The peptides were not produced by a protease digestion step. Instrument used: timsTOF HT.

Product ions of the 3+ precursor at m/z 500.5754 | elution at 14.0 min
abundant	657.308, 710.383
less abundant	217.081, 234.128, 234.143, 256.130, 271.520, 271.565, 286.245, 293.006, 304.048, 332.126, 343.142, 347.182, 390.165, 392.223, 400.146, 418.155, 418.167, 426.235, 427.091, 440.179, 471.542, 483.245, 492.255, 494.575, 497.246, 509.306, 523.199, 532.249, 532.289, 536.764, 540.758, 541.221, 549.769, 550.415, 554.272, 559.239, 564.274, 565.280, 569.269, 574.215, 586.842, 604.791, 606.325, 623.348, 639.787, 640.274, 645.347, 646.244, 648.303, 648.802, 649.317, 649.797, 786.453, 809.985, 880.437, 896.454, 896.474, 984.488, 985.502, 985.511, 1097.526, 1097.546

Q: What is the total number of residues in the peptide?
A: 13 residues long.

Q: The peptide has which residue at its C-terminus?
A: Lysine, symbol K.

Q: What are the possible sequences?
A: SVSENSWSNFKSK, confident

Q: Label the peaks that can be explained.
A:
- 657.308: y_11(2+)
- 710.383: y_6
- 509.306: y_4
- 492.255: y_8(2+)
- 623.348: y_5
- 896.454: y_7
- 494.575: parent-18(3+)
- 217.081: internal SE
- 648.802: y_11-17(2+)
- 604.791: y_10-18(2+)
- 234.143: y_2
- 483.245: y_8-18(2+)
- 648.303: y_11-18(2+)
- 1097.546: y_9
- 347.182: y_6-17(2+)
- 606.325: y_5-17
- 256.130: b_3-18
- 540.758: y_9-17(2+)
- 418.155: internal SENS

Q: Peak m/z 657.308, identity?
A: m/z 657.308 is identified as y_11(2+), representing the last 11 residues (SENSWSNFKSK), charge 2+.